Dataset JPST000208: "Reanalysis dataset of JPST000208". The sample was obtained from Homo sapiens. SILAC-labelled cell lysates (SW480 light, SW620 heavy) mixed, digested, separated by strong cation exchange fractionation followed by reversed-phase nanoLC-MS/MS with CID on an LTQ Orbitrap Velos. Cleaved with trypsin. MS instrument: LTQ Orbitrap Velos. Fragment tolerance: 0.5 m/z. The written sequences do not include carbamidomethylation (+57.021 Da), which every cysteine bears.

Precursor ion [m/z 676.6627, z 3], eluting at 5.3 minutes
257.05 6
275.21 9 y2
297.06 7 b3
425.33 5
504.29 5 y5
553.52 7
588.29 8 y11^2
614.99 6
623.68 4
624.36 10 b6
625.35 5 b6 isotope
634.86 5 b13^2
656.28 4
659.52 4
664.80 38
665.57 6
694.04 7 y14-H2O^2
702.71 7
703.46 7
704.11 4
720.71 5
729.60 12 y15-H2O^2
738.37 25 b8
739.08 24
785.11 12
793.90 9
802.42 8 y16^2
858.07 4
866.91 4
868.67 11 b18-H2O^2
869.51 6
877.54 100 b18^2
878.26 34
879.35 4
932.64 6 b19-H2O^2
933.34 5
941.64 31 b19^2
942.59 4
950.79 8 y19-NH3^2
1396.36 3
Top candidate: [Gln->pyro-Glu]-QGQQQAGGDGKTEQKGGDKK [90%]
Modifications: cyclisation to pyroglutamate on the N-terminus
Chemical formula: C81H134N28O33
Intensity explained: 55%
Backbone bonds with an ion: 9 of 19
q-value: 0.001
From protein: Isoform 2 of Heterogeneous nuclear ribonucleoprotein U (HNRNPU, Q00839-2)
Position in protein: 205-224
Protein's organism: Homo sapiens
Order taken from the database: Q1-Q3, Q5-A6, G10-E13, Q14-K15, G16-D18